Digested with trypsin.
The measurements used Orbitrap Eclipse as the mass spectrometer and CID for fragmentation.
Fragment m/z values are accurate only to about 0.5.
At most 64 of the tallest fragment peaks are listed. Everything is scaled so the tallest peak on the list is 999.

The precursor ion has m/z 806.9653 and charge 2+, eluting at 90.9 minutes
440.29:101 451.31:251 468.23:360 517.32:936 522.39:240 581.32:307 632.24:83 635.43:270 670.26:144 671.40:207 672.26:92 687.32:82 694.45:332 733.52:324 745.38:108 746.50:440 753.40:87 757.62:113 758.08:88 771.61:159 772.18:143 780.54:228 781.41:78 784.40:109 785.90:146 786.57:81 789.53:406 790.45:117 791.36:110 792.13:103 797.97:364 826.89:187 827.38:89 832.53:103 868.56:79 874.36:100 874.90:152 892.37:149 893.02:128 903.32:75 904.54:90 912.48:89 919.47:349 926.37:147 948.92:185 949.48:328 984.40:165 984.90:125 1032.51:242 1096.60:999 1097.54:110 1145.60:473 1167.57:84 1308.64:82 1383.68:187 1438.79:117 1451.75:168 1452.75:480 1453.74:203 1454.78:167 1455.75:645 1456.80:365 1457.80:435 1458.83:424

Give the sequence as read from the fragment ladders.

Since the precursor at m/z 806.9653 has charge 2+, its neutral mass is 1611.916 Da.

y series | from C-terminus | start H2O + H+ (19.018):
y? 517.32: +498.30 = a gap of unknown composition
y? 632.24: +114.92 = D
y? 745.38: +113.14 = L/I
y? 832.53: +87.15 = S
y? 919.47: +86.94 = S
y? 1032.51: +113.04 = L/I
y? 1145.60: +113.09 = L/I
Last y -> MH+ (whole peptide): 467.32 = Y with the terminal +304.21

The b series goes from the N-terminus, and its starting value is a proton (1.007):
b1 468.23: +467.22 = Y with the terminal +304.21
b2 581.32: +113.09 = L/I
b3 694.45: +113.13 = L/I
b4 781.41: +86.96 = S
b5 868.56: +87.15 = S
b7 1096.60: +228.04 = perhaps D + L/I, or E + V, or M + P, or N + N (order unknown)
b8 1167.57: +70.97 = A
b? 1438.79: +271.22 = perhaps D + R (order unknown)
Delta mass, final b ion to full peptide (MH+ minus water): 156.12 = R

So far the sequence reads (+304.21)-YLLSSLDA[gap 271.22]R, with masses in place of the unread parts. Read L as L or I.

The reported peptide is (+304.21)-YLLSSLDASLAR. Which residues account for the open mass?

SLA accounts for the 271.22 gap (calc. 271.153).
Its calculated mass is 1611.916 Da, and the precursor gives 1611.916.

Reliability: confident
Marked peaks: a1 = 440.29, b1 = 468.23, y5 = 517.32, b2 = 581.32, y6 = 632.24, b3 = 694.45, y7 = 745.38, a4 = 753.40, b4 = 781.41, precursor-H2O^2+ = 797.97, y8 = 832.53, b5 = 868.56, y9 = 919.47, y10 = 1032.51, b7 = 1096.60, b7 13C = 1097.54, y11 = 1145.60, b8 = 1167.57, b11 = 1438.79